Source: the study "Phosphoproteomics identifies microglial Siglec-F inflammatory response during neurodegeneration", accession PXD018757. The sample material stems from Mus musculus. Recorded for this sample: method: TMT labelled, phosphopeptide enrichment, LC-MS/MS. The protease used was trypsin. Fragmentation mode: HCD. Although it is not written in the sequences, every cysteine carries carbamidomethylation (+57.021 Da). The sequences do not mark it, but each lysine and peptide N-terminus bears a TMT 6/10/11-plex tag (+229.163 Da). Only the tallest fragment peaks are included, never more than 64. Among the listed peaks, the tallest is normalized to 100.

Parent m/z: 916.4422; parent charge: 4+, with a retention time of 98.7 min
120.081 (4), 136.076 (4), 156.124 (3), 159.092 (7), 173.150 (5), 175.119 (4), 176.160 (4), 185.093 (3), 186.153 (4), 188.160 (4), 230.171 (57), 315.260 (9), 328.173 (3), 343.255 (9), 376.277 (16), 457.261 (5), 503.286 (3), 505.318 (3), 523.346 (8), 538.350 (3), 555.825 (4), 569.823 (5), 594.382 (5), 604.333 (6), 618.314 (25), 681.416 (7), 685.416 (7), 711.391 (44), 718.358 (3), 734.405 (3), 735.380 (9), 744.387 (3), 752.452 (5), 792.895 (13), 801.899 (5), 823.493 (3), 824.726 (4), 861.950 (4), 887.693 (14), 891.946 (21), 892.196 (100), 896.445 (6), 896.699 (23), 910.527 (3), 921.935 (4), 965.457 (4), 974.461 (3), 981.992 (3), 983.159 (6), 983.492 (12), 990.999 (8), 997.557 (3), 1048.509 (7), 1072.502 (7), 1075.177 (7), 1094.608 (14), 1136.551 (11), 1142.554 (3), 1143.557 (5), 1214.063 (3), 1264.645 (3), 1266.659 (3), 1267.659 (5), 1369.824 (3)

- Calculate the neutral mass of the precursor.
  3661.740 Da, i.e. (m/z − 1.00728) × 4.

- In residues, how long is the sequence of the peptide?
  Peptide length = 26 residues.

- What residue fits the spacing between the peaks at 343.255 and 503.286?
  Spacing 160.031 -> cysteine (C) with carbamidomethylation, residue mass 160.031.

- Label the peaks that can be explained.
  y_1+ +K 376.277 | y_2+ +F 523.346 | y_3+ +A 594.382 | y_4+ +S 681.416 | y_5+ +A 752.452 | y_6+ +A 823.493 | y_7+ +S 910.527 | y_8+ +S 997.557 | y_9+ +P 1094.608 | y_12++ +GNR 711.391 | y_15++ +SVD 861.950 | y_17++ +EE 990.999 | y_18++ +D 1048.509 | b_1+ +I 343.255 | b_2+ +C 503.286 | b_3+ +D 618.314 | b_5++ +YK 569.823 | y_17-H2O++ 981.992 | y_21-H3PO4++ 1214.063 | b_6-H3PO4++ 604.333 | b_8-H3PO4++ 735.380 | b_9-H3PO4++ 792.895 | b_11-H3PO4++ 921.935 | b_12-H3PO4++ 965.457 | b_14-H3PO4++ 1072.502 | a_1+ 315.260 | precursor-H3PO4++++ 891.946 | internal PS 185.093 | internal GNR 328.173 | imm F 120.081 | imm Y 136.076 | cleaved tag 230.171

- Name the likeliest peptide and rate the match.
  ICDYKS[Phospho]FDDEESVDGNRPSSAASAFK
Confidence: 0.99
Also possible: n/a

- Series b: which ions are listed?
  b1, b2, b3 and b5.

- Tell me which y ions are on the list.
  y1, y2, y3, y4, y5, y6, y7, y8, y9, y12, y15, y17 and y18.